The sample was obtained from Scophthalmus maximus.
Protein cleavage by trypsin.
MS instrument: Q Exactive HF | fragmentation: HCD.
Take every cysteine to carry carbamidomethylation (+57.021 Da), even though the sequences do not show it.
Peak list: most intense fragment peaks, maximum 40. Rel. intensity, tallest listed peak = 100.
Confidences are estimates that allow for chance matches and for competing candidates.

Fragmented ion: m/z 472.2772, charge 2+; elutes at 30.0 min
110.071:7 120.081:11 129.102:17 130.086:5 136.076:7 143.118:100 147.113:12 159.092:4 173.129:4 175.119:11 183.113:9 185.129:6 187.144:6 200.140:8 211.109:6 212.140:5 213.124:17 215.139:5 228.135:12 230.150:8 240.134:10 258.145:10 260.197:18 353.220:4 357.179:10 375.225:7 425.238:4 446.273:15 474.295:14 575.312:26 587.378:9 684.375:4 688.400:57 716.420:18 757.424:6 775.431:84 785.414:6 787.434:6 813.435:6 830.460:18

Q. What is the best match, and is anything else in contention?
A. LNEIVDLK
ID confidence: 99%
Runners-up: n/a

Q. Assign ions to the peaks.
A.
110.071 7 n/a
120.081 11 n/a
129.102 17 y1-H2O
130.086 5 y1-NH3
136.076 7 n/a
143.118 100 n/a
147.113 12 y1
159.092 4 n/a
173.129 4 n/a
175.119 11 n/a
183.113 9 n/a
185.129 6 n/a
187.144 6 n/a
200.140 8 a2
211.109 6 b2-NH3
212.140 5 n/a
213.124 17 n/a
215.139 5 n/a
228.135 12 b2
230.150 8 n/a
240.134 10 n/a
258.145 10 n/a
260.197 18 y2
353.220 4 n/a
357.179 10 b3
375.225 7 y3
425.238 4 n/a
446.273 15 n/a
474.295 14 y4
575.312 26 n/a
587.378 9 y5
684.375 4 n/a
688.400 57 n/a
716.420 18 y6
757.424 6 n/a
775.431 84 n/a
785.414 6 n/a
787.434 6 n/a
813.435 6 y7-NH3
830.460 18 y7

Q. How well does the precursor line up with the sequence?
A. Error in ppm: +1.3 (calculated m/z 472.2766).